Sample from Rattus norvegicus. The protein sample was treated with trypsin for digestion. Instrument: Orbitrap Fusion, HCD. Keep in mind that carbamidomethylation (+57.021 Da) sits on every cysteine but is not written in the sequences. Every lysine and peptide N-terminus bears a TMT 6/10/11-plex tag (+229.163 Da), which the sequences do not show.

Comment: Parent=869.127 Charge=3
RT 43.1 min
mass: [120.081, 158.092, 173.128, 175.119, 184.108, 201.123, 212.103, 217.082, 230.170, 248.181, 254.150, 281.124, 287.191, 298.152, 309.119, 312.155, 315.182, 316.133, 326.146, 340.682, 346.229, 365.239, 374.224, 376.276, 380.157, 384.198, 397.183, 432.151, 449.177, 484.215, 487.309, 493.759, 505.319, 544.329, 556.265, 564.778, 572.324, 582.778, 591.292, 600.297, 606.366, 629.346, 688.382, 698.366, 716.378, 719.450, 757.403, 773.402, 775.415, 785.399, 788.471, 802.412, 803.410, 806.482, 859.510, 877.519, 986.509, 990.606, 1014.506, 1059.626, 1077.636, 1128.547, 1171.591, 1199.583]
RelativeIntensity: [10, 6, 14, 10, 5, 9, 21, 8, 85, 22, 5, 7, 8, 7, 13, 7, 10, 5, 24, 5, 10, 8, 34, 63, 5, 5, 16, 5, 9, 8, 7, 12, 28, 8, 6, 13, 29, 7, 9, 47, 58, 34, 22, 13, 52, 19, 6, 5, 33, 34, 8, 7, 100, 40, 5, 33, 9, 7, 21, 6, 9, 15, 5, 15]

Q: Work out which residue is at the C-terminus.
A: Lysine, K.

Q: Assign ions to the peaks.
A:
376.276 → y1
505.319 → y2
606.366 → y3
719.450 → y4
806.482 → y5
877.519 → y6
990.606 → y7
1077.636 → y8
287.191 → b1
374.224 → b2
572.324 → b4
629.346 → b5
716.378 → b6
803.410 → b7
1014.506 → b9
1128.547 → b10
1199.583 → b11
487.309 → y2-H2O
788.471 → y5-H2O
859.510 → y6-H2O
1059.626 → y8-H2O
698.366 → b6-H2O
785.399 → b7-H2O
346.229 → a2
544.329 → a4
688.382 → a6
775.415 → a7
986.509 → a9
1171.591 → a11
173.128 → int LS-CO
184.108 → int PN-CO
201.123 → int LS
212.103 → int PN
217.082 → int SE
326.146 → int PNN
397.183 → int PNNA
484.215 → int PNNAS
230.170 → tag ion

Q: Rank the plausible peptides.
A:
* GSPTGSSPNNASELSLASLTEK, firm

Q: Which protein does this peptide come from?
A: Sperm antigen with calponin homology and coiled-coil domains 1 (Specc1, A0A0G2K5D7), residues 354 to 375.

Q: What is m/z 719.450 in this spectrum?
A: At m/z 719.450: y4, corresponding to the last 4 residues (LTEK), charge 1+.

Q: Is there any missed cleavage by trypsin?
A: None were missed.